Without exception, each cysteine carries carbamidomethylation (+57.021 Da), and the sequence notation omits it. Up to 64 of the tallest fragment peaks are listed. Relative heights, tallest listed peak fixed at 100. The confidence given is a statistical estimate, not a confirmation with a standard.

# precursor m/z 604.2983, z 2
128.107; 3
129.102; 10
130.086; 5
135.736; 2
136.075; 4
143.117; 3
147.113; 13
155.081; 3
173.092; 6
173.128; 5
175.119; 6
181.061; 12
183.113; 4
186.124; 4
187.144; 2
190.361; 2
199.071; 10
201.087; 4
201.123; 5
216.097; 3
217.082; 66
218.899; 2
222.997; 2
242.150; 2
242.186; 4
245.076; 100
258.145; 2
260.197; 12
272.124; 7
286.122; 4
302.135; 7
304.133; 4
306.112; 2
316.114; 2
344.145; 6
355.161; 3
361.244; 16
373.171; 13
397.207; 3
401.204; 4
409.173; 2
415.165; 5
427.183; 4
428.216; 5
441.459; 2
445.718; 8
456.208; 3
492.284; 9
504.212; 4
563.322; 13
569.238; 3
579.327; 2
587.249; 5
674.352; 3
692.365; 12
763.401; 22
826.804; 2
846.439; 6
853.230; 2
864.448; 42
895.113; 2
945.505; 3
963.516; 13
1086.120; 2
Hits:
1. DEVTAEAMTLK, probability 99%
Calculated monoisotopic mass: 1206.5802 Da | Mass error: +1.5 ppm | Matched intensity: 78% | Backbone bonds with an ion: 9 of 10 | Precursor neutral mass: 1206.582 Da
Annotation: 245.08 -> b2, 217.08 -> a2, 864.45 -> y8, 763.40 -> y7, 361.24 -> y3, 373.17 -> internal TAEA, 147.11 -> y1, 563.32 -> y5, 963.52 -> y9, 260.20 -> y2, 692.37 -> y6, 129.10 -> y1-H2O, 492.28 -> y4, 272.12 -> internal AEA, 302.14 -> internal TAE, 344.15 -> b3, 173.09 -> internal TA, 846.44 -> y8-H2O, 201.12 -> internal VT, 173.13 -> internal VT-CO, 130.09 -> y1-NH3, 201.09 -> internal AE, 286.12 -> internal AMT-H2O, 183.11 -> internal VT-H2O, 427.18 -> b4-H2O, 304.13 -> internal AMT, 401.20 -> internal EVTA, 242.19 -> y2-H2O, 155.08 -> internal TA-H2O, 674.35 -> y6-H2O, 945.51 -> y9-H2O

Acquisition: The material is from Homo sapiens. Sample conditions: clinical group: histologically normal; time: adult; material: heart; extract: basic reversed-phase peptide fractionation; method: basic reversed-phase fractionation, LTQ Orbitrap Elite; fraction: 09. Precursors were fragmented using HCD.